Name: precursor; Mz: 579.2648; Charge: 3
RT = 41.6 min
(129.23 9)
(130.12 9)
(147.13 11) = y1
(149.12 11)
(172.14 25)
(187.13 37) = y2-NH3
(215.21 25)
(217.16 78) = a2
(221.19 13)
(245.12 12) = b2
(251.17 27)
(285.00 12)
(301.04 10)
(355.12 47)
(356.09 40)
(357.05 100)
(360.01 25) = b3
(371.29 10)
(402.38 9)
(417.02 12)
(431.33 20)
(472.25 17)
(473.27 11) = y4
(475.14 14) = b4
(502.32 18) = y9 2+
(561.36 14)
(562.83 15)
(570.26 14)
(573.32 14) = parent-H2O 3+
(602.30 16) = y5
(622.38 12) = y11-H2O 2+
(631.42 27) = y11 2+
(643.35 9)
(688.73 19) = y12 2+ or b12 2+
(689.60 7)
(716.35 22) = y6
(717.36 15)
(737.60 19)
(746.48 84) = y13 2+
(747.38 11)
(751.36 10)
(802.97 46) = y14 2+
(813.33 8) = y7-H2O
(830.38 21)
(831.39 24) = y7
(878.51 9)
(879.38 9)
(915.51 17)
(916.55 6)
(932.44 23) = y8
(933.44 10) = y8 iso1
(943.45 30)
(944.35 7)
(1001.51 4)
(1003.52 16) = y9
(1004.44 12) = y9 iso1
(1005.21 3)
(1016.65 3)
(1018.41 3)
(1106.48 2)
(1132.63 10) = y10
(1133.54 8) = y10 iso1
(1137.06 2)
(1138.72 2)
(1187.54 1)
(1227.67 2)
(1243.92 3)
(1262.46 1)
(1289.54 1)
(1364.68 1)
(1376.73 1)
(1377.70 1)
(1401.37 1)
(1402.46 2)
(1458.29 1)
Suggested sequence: MLDDEEATDNELRGK (0.99)
Modifications: none
Precursor mass error: -0.3 ppm
Bond coverage: 12 of 14
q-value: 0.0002
Species: Danio rerio
Residues whose order the peaks leave open: L12-G14

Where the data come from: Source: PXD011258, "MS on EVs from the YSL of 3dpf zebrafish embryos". The sample comes from Danio rerio. Recorded for this sample: material: extracellular vesicles. The sample was digested using trypsin. The spectra come from LTQ Orbitrap, and fragmentation was by HCD. Fragment masses are of low resolution, good to about 0.5 m/z.